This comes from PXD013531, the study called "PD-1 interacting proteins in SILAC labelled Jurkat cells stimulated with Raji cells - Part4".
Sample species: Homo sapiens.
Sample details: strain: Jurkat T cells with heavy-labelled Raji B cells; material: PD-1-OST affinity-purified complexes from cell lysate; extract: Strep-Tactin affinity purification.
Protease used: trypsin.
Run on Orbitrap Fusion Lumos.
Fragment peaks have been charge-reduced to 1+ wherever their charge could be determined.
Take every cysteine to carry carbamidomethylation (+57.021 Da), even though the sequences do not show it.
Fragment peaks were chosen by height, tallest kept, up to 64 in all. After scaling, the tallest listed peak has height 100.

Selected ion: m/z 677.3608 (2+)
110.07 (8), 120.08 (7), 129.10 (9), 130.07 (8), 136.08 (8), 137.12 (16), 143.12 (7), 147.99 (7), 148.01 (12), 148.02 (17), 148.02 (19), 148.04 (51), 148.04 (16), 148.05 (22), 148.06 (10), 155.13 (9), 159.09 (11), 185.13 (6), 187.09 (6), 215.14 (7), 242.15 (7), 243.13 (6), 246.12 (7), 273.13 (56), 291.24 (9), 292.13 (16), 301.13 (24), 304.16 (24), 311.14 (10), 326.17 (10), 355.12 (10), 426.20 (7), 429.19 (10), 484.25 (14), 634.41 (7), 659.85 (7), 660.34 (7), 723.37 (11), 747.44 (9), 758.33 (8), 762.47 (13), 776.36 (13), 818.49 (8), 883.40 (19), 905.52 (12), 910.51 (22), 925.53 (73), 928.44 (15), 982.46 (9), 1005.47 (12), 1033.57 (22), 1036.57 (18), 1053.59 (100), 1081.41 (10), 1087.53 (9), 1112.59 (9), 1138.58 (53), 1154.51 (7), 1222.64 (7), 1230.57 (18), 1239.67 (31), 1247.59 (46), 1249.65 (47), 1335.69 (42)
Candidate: NWQYQETIK[Label:13C(6)15N(2)]K[Label:13C(6)15N(2)]
Match confidence: 99%
PTMs: a heavy SILAC label on K9 and a heavy SILAC label on K10; Formula: C49[13C]12H92N12[15N]4O18; Theoretical neutral mass: 1352.7059 Da; Precursor mass error: +0.8 ppm; Backbone bonds with an ion: 7 of 9; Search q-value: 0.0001; Source protein: 26S proteasome non-ATPase regulatory subunit 6 (PSMD6, Q15008); Taxon: Homo sapiens; Neutral mass: 1352.707 Da; Order not shown by the fragments: E6-I8
Matched peaks: y1 = 155.13 | y2 = 291.24 | y5 = 634.41 | y6 = 762.47 | y7 = 925.53 | y8 = 1053.59 | y9 = 1239.67 | b2 = 301.13 | b3 = 429.19 | y1-H2O = 137.12 | y8-NH3 = 1036.57 | y9-NH3 = 1222.64 | a2 = 273.13 | imm(Y) = 136.08 | imm(W) = 159.09